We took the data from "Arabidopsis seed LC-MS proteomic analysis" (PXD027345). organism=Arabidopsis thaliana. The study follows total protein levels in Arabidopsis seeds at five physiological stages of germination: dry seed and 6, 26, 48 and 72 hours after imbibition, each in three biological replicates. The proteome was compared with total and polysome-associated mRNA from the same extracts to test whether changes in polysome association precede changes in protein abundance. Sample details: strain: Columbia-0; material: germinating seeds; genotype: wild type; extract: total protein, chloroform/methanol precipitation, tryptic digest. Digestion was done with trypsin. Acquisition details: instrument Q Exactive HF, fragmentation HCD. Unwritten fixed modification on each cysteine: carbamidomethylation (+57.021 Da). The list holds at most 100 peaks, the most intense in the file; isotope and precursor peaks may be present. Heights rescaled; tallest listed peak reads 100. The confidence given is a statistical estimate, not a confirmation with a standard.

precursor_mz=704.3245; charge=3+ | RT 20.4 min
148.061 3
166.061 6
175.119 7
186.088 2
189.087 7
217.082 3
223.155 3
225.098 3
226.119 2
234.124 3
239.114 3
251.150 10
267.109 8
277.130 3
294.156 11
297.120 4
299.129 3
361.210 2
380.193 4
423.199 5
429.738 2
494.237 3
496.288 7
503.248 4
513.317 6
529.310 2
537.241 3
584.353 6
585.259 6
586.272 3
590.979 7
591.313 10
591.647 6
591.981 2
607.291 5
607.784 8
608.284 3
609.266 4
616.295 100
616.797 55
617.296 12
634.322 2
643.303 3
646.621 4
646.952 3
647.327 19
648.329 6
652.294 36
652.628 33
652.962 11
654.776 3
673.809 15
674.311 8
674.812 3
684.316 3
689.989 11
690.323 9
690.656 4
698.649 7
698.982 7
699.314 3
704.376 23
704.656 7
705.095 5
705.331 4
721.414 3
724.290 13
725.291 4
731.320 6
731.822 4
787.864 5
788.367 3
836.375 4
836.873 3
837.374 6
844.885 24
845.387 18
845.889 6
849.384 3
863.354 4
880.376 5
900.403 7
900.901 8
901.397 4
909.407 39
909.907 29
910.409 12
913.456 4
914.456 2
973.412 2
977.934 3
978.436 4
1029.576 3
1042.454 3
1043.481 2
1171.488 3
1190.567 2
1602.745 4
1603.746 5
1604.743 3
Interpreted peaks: {"175.119": "y1 +R", "647.327": "y5", "849.384": "y7 +SD", "503.248": "y8^2+ +R", "616.295": "y10^2+ +PE", "673.809": "y11^2+ +D", "731.320": "y12^2+ +D", "787.864": "y13^2+ +I", "844.885": "y14^2+ +N", "909.407": "y15^2+ +E", "977.934": "y16^2+ +H", "652.294": "y16^3+", "294.156": "b2 +(carb)-IH", "423.199": "b3 +E", "537.241": "b4 +N", "880.376": "b7 +IDD", "494.237": "y8-H2O^2+", "607.291": "y10-H2O^2+", "607.784": "y10-NH3^2+", "836.375": "y14-NH3^2+", "900.403": "y15-H2O^2+", "863.354": "b7-NH3", "698.649": "precursor-NH3^3+", "189.087": "internal ST", "239.114": "internal HE-CO", "267.109": "internal HE", "608.284": "y10-NH3^2+ iso1", "616.797": "y10^2+ iso1", "617.296": "y10^2+ iso2", "648.329": "y5 iso1", "652.628": "y16^3+ iso1", "652.962": "y16^3+ iso2", "674.311": "y11^2+ iso1", "674.812": "y11^2+ iso2", "698.982": "precursor-NH3^3+ iso1", "699.314": "precursor-NH3^3+ iso2", "731.822": "y12^2+ iso1", "788.367": "y13^2+ iso1", "836.873": "y14-NH3^2+ iso1", "845.387": "y14^2+ iso1", "845.889": "y14^2+ iso2", "900.901": "y15-H2O^2+ iso1", "901.397": "y15-H2O^2+ iso2", "909.907": "y15^2+ iso1", "910.409": "y15^2+ iso2", "978.436": "y16^2+ iso1"}
Match: (carb)-IHENIDDPERSDHFSTR
P(correct): 0.80
Next best: other - 0.20